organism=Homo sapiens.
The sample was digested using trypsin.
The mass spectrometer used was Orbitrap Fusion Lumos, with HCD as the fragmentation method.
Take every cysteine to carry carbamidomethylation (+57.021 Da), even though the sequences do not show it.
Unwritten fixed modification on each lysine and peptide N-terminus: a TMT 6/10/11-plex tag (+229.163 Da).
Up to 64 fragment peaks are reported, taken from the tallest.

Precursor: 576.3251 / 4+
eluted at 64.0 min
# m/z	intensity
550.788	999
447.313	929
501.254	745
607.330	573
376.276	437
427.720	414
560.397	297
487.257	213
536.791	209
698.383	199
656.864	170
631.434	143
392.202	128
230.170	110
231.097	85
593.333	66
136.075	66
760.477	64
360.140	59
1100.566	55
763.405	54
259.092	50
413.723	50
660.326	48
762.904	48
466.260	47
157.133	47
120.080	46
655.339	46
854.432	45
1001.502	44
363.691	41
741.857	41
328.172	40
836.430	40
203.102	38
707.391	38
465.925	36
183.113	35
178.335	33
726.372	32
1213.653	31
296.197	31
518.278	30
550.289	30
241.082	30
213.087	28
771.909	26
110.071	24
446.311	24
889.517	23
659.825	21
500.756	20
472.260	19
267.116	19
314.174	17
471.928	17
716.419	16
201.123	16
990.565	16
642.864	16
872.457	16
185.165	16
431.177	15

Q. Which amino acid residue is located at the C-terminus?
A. It is lysine (K).

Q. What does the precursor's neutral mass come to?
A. Applying (m/z − 1.00728) × 4 yields 2301.271 Da.

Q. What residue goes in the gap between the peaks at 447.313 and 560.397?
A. It works out to 113.084, which fits leucine or isoleucine (L/I) (residue mass 113.084).

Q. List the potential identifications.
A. NSSHAGAFVIVTEEAIAK (confidence 99%)

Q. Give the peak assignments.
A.
110.071 imm(H)
120.080 imm(F)
183.113 int VT-18
201.123 int VT
203.102 int TE-28
213.087 int TE-18
230.170 tag ion
231.097 int TE
241.082 int EE-18
259.092 int EE
314.174 int EAI
328.172 b(4)^2+
360.140 int TEE
363.691 b(5)^2+
376.276 y(1)
392.202 b(6)^2+
427.720 b(7)^2+
431.177 int TEEA
447.313 y(2)
501.254 b(8)^2+
518.278 b(3)
550.788 b(9)^2+
560.397 y(3)
607.330 b(10)^2+
631.434 y(4)
655.339 b(4)
656.864 b(11)^2+
698.383 b(12)-18^2+
707.391 b(12)^2+
716.419 y(11)-17^2+
726.372 b(5)
760.477 y(5)
762.904 b(13)-18^2+
763.405 b(13)-18^2+ iso1
771.909 b(13)^2+
836.430 b(14)^2+
854.432 b(7)
889.517 y(6)
990.565 y(7)
1001.502 b(8)
1100.566 b(9)
1213.653 b(10)